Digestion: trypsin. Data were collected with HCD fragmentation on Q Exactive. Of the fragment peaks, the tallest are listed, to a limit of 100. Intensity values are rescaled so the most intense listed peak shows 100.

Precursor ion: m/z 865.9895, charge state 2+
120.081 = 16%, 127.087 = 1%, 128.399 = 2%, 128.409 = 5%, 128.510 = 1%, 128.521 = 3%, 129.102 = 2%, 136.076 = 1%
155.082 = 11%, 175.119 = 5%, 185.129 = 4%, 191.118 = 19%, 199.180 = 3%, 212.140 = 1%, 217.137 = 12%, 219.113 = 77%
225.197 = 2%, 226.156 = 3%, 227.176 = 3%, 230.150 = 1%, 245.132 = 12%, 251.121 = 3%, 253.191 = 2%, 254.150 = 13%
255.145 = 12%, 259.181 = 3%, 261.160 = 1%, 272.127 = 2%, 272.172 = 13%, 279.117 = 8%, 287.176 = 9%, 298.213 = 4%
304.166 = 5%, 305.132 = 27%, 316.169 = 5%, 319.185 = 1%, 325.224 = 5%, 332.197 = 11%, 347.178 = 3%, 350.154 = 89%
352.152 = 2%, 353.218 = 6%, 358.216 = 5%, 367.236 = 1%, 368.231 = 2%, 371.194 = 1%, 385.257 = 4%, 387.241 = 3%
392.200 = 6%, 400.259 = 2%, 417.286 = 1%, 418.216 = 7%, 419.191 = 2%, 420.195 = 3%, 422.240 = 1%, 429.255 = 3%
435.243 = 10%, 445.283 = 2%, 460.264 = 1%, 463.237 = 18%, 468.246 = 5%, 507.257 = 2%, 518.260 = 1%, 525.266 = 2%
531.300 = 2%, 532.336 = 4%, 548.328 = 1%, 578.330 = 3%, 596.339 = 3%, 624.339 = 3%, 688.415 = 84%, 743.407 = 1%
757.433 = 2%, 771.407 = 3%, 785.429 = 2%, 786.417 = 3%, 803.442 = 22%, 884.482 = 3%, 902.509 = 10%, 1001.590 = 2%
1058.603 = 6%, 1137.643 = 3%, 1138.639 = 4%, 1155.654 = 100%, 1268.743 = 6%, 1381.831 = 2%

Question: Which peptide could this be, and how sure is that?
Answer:
* AFMLIPGVVDGVFLPR (almost certain)

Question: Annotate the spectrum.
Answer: y1 175.119, y2 272.172, y3 385.257, y6 688.415, y7 803.442, y8 902.509, y10 1058.603, y11 1155.654, y11 2+ 578.330, y12 1268.743, y13 1381.831, b2 219.113, b3 350.154, b4 463.237, y2-NH3 255.145, y3-NH3 368.231, y7-H2O 785.429, y7-NH3 786.417, y11-H2O 1137.643, a2 191.118, a4 435.243, int PG-CO 127.087, int PG 155.082, int LI-CO 199.180, int ML-CO 217.137, int LI 227.176, int ML 245.132, int FM-CO 251.121, int PGV 254.150, int FL 261.160, int VDG 272.127, int FM 279.117, int GVF 304.166, int PGVV 353.218, int MLI 358.216, int IPGV 367.236, int GVVD 371.194, int FML 392.200, int DGVF 419.191, int PGVVD 468.246, int PGVVDG 525.266, imm. F 120.081, y11-H2O 13C 1138.639

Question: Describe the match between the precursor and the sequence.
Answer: The computed m/z is 865.9867; the error is therefore +3.2 ppm.

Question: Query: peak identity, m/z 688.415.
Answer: The peak at m/z 688.415 is assigned to y6, which represents the last 6 residues (GVFLPR), charge 1+.

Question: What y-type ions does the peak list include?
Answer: y1, y2, y3, y6, y7, y8, y10, y11, y12 and y13.

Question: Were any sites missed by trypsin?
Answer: Missed cleavages: none.